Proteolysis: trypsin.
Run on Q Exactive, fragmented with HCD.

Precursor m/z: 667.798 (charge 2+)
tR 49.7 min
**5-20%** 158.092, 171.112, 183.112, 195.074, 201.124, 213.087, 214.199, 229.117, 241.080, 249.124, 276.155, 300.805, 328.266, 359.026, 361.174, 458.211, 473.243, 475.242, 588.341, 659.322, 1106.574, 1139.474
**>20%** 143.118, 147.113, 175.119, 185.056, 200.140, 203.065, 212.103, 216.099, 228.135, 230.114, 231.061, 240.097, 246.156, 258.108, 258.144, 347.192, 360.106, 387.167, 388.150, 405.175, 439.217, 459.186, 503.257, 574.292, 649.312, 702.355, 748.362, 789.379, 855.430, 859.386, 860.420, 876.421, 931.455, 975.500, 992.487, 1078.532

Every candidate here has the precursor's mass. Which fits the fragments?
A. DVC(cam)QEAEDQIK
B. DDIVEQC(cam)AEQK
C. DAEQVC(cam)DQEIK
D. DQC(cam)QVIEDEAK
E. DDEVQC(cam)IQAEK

DDEVQC(cam)IQAEK, choice E. In terms of matched b and y ions, the counts are 1 for A, 3 for B, 1 for C, 3 for D and 10 for E.

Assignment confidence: very high, 99%
Explained peaks: y1 (147.113) | a2 (203.065) | b2 (231.061) | y2-H2O (258.144) | y2 (276.155) | y3 (347.192) | b3 (360.106) | y4 (475.242) | y5 (588.341) | y6 (748.362) | y7-NH3 (859.386) | y7 (876.421) | y8 (975.500)
Probable second peptide in the scan: QEFAASQAAADAR/2 at m/z 668.32, with y1 (175.119) | y2 (246.156) | b2 (258.108) | b3 (405.175) | y5 (503.257) | y6 (574.292) | y7 (702.355) | y8 (789.379) | y9 (860.420) | y10 (931.455) | y11 (1078.532)